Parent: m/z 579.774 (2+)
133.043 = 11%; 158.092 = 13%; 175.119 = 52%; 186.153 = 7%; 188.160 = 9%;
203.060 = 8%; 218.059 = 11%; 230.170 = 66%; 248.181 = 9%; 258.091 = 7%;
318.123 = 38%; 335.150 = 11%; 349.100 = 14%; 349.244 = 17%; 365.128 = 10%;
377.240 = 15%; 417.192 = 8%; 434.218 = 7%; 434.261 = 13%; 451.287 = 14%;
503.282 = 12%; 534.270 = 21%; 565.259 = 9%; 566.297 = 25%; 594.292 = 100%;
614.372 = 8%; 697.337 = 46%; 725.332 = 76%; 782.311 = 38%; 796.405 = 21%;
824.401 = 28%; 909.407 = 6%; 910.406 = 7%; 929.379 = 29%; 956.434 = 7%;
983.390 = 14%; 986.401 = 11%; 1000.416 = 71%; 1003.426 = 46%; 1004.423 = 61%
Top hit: (+229.16)-FGC(+57.02)MVC(+57.02)R, secure, 99%
Molecular formula: C45[13C]4H80N13[15N]O12S3 | Calculated mass: 1157.5347 Da | Matched intensity: 63% | Protein match: Prostamide/prostaglandin F synthase (Prxl2b, D3ZVR7) | Protein positions: 42-48
Fragment assignments:
133.04  Imm-C(cam)
158.09  y1-NH3
175.12  y1
218.06  int(GC(+57.02))
230.17  whole tag
318.12  y2-NH3
335.15  y2
349.10  int(GC(+57.02)M)
349.24  a1
377.24  b1
417.19  y3-NH3
434.22  y3
434.26  b2
565.26  y4
566.30  a3
594.29  b3
697.34  a4
725.33  b4
782.31  y6
796.41  a5
824.40  b5

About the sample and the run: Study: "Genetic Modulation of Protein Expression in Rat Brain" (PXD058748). In terms of species, the sample is from Rattus norvegicus. Experimental condition: material: whole brain. The peptides come from proteins digested with trypsin. Instrument: Orbitrap Fusion; fragmentation: HCD.